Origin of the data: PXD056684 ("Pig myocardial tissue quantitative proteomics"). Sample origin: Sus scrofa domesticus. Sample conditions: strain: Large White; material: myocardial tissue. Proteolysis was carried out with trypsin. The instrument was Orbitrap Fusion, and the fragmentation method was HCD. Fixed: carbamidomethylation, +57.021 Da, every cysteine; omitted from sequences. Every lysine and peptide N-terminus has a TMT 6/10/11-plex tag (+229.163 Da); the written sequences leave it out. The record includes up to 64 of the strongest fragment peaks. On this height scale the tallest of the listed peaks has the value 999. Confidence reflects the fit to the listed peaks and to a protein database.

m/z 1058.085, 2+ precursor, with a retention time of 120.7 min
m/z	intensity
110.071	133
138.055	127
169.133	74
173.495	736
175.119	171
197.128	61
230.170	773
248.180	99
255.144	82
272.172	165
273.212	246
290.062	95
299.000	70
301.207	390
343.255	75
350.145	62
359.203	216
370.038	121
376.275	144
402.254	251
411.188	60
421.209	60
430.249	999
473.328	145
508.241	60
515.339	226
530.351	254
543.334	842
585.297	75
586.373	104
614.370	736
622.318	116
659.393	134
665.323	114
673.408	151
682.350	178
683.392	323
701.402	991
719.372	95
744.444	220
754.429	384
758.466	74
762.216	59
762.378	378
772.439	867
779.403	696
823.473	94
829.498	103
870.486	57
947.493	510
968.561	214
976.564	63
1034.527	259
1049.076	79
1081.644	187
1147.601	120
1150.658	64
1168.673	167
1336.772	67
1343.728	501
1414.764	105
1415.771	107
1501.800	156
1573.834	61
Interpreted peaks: 169.133 [internal PV-CO]; 175.119 [y1]; 197.128 [internal PV]; 230.170 [intact tag]; 255.144 [y2-NH3]; 272.172 [y2]; 273.212 [a1]; 301.207 [b1]; 359.203 [y3]; 402.254 [a2]; 411.188 [internal PPES]; 421.209 [internal PPPE]; 430.249 [b2]; 508.241 [internal PPPES]; 515.339 [a3]; 543.334 [b3]; 585.297 [y5]; 586.373 [a4]; 614.370 [b4]; 665.323 [y6-NH3]; 673.408 [a5]; 682.350 [y6]; 683.392 [b5-H2O]; 701.402 [b5]; 744.444 [a6]; 754.429 [b6-H2O]; 762.378 [y7-NH3]; 772.439 [b6]; 779.403 [y7]; 947.493 [y9]; 968.561 [b8]; 1034.527 [y10]; 1049.076 [precursor-H2O^2]; 1081.644 [b9]; 1147.601 [y11]; 1150.658 [b10-H2O]; 1168.673 [b10]; 1336.772 [b12]; 1343.728 [y13]; 1414.764 [y14]; 1415.771 [y14 iso1]; 1501.800 [y15]
Sequence: AELASAPVLSPAPPPESPR
ID confidence: high, 99%
Neutral mass: 2114.155 Da
Residues the ladder does not order: P7-V8, P11-A12, P15-E16